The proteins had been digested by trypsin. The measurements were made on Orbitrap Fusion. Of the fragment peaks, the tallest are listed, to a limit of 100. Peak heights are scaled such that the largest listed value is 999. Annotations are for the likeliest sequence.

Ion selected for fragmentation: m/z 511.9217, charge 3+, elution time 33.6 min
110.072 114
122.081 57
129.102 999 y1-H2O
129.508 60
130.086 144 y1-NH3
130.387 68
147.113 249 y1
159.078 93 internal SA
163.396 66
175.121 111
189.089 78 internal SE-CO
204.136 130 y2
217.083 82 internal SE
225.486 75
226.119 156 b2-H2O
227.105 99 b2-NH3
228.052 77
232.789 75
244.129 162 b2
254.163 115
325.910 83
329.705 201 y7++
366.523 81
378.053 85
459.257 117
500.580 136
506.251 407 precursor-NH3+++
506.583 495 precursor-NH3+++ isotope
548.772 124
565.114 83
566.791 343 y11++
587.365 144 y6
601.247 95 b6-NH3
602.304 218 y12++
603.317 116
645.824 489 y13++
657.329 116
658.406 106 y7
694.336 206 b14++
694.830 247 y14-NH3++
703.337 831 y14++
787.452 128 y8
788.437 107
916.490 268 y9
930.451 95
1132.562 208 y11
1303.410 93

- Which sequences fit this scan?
  KDSASEEEARVGAGK (99%)